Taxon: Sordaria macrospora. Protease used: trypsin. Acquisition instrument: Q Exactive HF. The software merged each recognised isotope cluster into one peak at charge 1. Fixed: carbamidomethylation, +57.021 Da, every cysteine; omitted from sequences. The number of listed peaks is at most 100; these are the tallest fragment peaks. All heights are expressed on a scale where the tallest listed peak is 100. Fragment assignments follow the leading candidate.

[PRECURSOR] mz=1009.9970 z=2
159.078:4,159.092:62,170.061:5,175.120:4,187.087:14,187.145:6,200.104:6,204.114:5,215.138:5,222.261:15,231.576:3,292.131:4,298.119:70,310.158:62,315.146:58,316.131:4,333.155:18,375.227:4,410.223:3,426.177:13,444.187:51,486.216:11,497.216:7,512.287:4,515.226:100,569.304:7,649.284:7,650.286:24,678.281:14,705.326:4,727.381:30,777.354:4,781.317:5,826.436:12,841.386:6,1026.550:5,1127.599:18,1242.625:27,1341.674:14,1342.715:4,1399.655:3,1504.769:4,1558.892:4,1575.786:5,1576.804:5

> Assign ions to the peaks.
375.227 y3 +LDK; 512.287 y4 +H; 569.304 y5 +G; 727.381 y7 +GT; 826.436 y8 +V; 1026.550 y10 +SL; 1127.599 y11 +T; 1242.625 y12 +D; 1504.769 y14 +YV; 1575.786 y15 +A; 316.131 b2 +(ac)-SW; 444.187 b3 +Q; 515.226 b4 +A; 678.281 b5 +Y; 777.354 b6 +V; 298.119 b2-H2O; 426.177 b3-H2O; 497.216 b4-H2O; 159.078 internal GT; 200.104 internal QA; 315.146 internal WQ; 159.092 imm(W)

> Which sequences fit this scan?
1. (ac)-SWQAYVDTSLVGTGHLDK (prob. 99%)

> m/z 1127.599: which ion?
You are looking at y11 at m/z 1127.599, which corresponds to the last 11 residues (TSLVGTGHLDK), charge 1+.